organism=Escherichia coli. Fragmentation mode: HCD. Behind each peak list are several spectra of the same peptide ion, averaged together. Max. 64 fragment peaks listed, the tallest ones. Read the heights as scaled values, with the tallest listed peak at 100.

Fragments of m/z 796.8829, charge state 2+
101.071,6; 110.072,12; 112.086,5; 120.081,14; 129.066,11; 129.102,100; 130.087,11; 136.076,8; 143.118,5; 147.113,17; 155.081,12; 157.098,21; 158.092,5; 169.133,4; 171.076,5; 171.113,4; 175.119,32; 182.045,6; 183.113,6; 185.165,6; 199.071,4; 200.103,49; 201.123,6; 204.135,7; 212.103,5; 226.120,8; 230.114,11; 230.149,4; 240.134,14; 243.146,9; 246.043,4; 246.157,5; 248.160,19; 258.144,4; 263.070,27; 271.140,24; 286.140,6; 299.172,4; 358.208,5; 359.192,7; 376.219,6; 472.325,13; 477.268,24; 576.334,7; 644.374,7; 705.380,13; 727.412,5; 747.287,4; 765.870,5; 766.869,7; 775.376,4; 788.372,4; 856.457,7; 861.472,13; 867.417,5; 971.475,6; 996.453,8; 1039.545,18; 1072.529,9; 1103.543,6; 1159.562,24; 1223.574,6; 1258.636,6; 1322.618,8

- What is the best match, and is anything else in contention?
    GAAAVSTDE[+15.9949]MGDIIAR	99%

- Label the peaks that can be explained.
  101.071	a2
112.086	imm(R-NH3)
129.066	b2
158.092	y1-NH3
175.119	y1
200.103	b3
240.134	internal-AVS-H2O
243.146	a4
246.157	y2
258.144	internal-AVS
271.140	b4
286.140	internal-GDI
359.192	internal-AVST
472.325	y4
644.374	y6
788.372	parent-NH3²⁺
1322.618	y12

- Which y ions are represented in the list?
  y1, y2, y4, y6 and y12.

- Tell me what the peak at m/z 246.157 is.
  At m/z 246.157 the ion is y2, which denotes the last 2 residues (AR), charge 1+.

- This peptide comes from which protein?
  3-isopropylmalate dehydrogenase (leuB, P30125), residues 342 to 357.